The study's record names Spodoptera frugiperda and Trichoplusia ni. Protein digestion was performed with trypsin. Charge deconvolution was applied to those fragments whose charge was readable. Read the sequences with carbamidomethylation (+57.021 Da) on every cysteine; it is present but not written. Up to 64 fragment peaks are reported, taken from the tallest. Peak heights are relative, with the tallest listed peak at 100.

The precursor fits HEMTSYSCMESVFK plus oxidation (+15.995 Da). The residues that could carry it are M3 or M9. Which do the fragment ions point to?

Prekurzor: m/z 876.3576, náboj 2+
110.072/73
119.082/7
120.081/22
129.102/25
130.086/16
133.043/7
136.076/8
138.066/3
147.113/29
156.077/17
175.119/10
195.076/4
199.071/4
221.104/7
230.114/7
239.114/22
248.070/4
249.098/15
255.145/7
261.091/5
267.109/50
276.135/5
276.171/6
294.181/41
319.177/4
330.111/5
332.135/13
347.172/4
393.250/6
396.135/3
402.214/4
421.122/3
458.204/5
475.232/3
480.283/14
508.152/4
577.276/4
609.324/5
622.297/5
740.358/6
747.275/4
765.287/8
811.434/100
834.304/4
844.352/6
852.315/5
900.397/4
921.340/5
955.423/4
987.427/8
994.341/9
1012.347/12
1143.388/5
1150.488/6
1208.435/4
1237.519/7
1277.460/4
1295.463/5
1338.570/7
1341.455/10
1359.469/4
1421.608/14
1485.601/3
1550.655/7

The residue carrying it is M3: HEM[Oxidation]TSYSCMESVFK. M3, not M9, is consistent with b6 at 765.287, y8 at 987.427 and b8 at 1012.347.

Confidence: confident, 99%
Peak assignments: y1 +K 147.11, y2 +F 294.18, y3 +V 393.25, y4 +S 480.28, y5 +E 609.32, y6 +M 740.36, y7 +C 900.40, y8 +S 987.43, y9 +Y 1150.49, y10 +S 1237.52, y11 +T 1338.57, y12 +M[Oxidation] 1485.60, b2 +HE 267.11, b6 765.29, b7 +S 852.32, b8 +C 1012.35, b9 +M 1143.39, b11 +ES 1359.47, y1-H2O 129.10, y1-NH3 130.09, y2-H2O 276.17, y12-CH4SO 1421.61, y13-CH4SO 1550.66, b2-H2O 249.10, b3-H2O 396.14, b6-H2O 747.28, b7-H2O 834.30, b8-H2O 994.34, b10-CH4SO 1208.44, b11-CH4SO 1295.46, b11-H2O 1341.46, a2 239.11, int SC 248.07, int ME 261.09, int CME 421.12, int SCME 508.15, Imm-H 110.07, Imm-F 120.08, Imm-C(cam) 133.04, Imm-Y 136.08